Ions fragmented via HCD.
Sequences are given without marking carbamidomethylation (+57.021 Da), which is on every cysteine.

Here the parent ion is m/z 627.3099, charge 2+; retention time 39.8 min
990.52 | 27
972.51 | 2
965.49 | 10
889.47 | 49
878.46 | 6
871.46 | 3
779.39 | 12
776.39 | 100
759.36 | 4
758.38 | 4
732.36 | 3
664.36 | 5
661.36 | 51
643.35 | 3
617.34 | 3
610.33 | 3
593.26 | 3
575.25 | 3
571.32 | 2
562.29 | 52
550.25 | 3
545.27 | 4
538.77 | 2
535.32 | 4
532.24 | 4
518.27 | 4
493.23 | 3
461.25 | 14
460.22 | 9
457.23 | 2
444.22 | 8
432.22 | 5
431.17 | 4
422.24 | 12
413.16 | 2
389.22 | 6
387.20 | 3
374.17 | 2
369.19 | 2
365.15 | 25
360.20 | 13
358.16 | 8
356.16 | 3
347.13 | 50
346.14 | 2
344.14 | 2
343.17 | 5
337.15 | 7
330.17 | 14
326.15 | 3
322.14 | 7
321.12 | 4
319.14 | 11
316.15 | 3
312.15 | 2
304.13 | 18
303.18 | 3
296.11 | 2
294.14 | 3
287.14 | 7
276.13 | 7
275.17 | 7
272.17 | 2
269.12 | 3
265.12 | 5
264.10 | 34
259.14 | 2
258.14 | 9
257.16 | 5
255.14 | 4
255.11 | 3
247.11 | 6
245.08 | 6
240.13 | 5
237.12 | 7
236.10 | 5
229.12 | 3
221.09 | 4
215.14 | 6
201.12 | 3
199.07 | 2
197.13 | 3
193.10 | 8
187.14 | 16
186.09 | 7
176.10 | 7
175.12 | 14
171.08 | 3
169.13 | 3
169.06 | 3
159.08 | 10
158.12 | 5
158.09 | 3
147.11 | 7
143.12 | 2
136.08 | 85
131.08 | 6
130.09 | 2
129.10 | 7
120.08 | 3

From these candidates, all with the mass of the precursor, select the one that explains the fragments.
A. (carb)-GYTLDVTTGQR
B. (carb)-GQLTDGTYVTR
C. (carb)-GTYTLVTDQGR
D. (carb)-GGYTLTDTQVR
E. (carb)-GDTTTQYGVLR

Answer A: (carb)-GYTLDVTTGQR.

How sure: 0.99
Fragment matches:
131.08 → int(TG-CO)
136.08 → Imm-Y
158.09 → y1-NH3
159.08 → int(TG)
175.12 → y1
186.09 → int(GQ)
187.14 → int(TL-CO)
197.13 → int(TL-H2O)
201.12 → int(VT)
215.14 → int(TL)
229.12 → int(LD)
236.10 → a2
237.12 → int(YT-CO)
247.11 → int(YT-H2O)
264.10 → b2
265.12 → int(YT)
269.12 → int(TGQ-H2O)
287.14 → int(TGQ)
303.18 → y2
312.15 → int(TLD-H2O)
316.15 → int(DVT)
330.17 → int(TLD)
337.15 → a3
343.17 → y3-NH3
347.13 → b3-H2O
360.20 → y3
365.15 → b3
444.22 → y4-NH3
460.22 → b4-H2O
461.25 → y4
493.23 → int(YTLD)
545.27 → y5-NH3
562.29 → y5
575.25 → b5-H2O
593.26 → b5
643.35 → y6-H2O
661.36 → y6
758.38 → y7-H2O
759.36 → y7-NH3
776.39 → y7
871.46 → y8-H2O
889.47 → y8
972.51 → y9-H2O
990.52 → y9